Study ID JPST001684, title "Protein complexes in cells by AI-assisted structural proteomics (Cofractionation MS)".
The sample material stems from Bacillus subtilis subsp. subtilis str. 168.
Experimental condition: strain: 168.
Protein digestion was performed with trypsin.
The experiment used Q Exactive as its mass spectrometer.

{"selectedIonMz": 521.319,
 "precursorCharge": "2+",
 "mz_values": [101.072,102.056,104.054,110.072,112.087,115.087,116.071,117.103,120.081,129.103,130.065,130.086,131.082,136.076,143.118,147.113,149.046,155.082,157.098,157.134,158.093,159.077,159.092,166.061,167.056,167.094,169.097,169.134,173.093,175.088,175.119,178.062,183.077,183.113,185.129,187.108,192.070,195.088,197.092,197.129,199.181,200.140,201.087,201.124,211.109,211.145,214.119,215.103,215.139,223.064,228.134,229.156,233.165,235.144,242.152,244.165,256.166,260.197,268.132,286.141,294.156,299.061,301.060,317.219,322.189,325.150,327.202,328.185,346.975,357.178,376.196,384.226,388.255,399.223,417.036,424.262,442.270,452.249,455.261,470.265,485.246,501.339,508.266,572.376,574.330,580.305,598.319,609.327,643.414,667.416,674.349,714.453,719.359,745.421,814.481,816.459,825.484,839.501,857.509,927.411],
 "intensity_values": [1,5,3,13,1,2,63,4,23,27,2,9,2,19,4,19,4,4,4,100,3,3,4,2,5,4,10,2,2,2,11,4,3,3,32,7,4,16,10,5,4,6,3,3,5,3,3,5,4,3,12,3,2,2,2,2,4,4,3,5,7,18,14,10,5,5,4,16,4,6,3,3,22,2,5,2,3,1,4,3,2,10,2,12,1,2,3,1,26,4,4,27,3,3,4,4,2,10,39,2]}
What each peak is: y1 +K (147.11) | y2 +I (260.20) | y3 +G (317.22) | y4 +A (388.26) | y5 +I (501.34) | y6 +A (572.38) | y7 +A (643.41) | y8 +A (714.45) | y9 +E[Methyl] (857.51) | b2 +AI (185.13) | b3 +E[Methyl] (328.19) | b4 +A (399.22) | b5 +A (470.27) | y1-H2O (129.10) | y1-NH3 (130.09) | y9-H2O (839.50) | b5-H2O (452.25) | a2 (157.13) | int(E[Methyl]A-CO) (187.11) | int(E[Methyl]A-H2O) (197.09) | int(AAA) (214.12) | int(E[Methyl]A) (215.10) | int(IAG) (242.15) | int(AAI) (256.17) | int(E[Methyl]AA-H2O) (268.13) | int(E[Methyl]AA) (286.14) | int(AAAI) (327.20) | int(E[Methyl]AAA) (357.18)
Ranking:
1. AIE[Methyl]AAAIAGIK (high)
Formula: C47H84N12O14
Monoisotopic mass: 1040.6230 Da
Intensity explained: 51%
Bonds covered: 9 of 10
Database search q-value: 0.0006
Protein match: Uncharacterized sugar epimerase YhfK (yhfK, O07609)
Measured neutral mass: 1040.623 Da